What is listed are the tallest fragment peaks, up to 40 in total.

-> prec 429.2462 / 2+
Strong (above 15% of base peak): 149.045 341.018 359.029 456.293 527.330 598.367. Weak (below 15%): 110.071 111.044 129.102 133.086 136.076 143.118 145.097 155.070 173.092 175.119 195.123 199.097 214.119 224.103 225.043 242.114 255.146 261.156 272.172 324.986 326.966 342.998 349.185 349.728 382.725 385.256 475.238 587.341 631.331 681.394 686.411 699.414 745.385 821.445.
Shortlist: {"GTTAAAIPR": "high"}
Modified residues: none | Formula: C36H64N12O12 | Monoisotopic mass: 856.4767 Da | Backbone bonds with an ion: 7 of 8 | Taxon: Homo sapiens | Precursor neutral mass: 856.478 Da | Stretches of unproven order: G1-T2
Ion assignments: y1 175.119; internal AAA 214.119; b3-H2O 242.114; y2-NH3 255.146; y2 272.172; y3 385.256; y4 456.293; y5 527.330; y6 598.367; y7 699.414

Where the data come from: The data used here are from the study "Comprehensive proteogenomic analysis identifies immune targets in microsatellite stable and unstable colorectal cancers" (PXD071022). Origin (species): Homo sapiens. Sample conditions: material: primary tumor tissue (colon); clinical group: gastrointestinal stromal tumor; extract: HLA class I peptides (W6/32 immunoprecipitation). The spectra come from peptides that were not subjected to protease digestion. Instrument = Orbitrap Ascend.